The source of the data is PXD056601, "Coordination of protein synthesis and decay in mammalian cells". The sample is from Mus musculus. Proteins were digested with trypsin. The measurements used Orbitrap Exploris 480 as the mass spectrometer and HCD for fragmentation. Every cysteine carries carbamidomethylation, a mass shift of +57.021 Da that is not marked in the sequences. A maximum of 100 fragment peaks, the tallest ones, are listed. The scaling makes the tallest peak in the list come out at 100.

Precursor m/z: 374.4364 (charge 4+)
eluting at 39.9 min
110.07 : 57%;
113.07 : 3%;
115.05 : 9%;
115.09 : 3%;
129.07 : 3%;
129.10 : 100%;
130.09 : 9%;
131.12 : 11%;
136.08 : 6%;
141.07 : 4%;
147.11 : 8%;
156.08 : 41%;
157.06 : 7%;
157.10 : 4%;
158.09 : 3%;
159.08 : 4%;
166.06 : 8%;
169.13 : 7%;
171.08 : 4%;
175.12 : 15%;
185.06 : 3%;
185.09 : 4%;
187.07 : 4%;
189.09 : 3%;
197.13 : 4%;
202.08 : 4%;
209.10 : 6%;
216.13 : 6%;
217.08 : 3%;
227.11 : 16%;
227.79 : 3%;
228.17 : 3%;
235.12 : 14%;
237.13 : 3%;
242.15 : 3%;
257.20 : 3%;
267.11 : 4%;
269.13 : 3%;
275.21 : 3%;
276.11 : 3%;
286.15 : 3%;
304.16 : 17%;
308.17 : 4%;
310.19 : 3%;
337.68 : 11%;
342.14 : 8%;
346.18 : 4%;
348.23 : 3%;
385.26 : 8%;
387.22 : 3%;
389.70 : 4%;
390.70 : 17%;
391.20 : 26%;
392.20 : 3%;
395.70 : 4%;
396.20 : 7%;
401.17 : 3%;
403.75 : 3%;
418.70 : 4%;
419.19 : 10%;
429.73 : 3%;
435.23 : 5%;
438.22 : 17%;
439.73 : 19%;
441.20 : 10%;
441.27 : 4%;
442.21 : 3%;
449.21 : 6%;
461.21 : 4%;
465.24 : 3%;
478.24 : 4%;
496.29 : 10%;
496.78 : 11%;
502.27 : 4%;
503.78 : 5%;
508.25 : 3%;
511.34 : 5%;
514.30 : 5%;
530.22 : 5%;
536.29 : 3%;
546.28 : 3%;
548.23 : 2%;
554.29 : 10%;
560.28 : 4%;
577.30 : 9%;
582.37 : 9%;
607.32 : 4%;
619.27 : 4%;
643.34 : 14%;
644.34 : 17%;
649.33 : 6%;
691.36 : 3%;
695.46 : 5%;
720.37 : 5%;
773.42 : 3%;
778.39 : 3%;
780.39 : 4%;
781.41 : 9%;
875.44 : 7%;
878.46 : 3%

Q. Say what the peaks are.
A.
- 175.12: y1 +R
- 304.16: y2 +E
- 419.19: y3 +D
- 548.23: y4 +E
- 478.24: b4
- 577.30: b5 +V
- 337.68: b6++ +P
- 773.42: b7 +V
- 387.22: b7++
- 158.09: y1-NH3
- 286.15: y2-H2O
- 401.17: y3-H2O
- 530.22: y4-H2O
- 461.21: b4-NH3
- 560.28: b5-NH3
- 465.24: b9-H2O++
- 110.07: immonium H

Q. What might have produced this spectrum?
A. KPDHVPVSSEDER, 0.99

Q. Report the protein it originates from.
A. Ubiquitin-like modifier-activating enzyme 6 (Uba6, Q8C7R4), residues 810 to 822.

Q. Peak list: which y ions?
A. y1, y2, y3 and y4.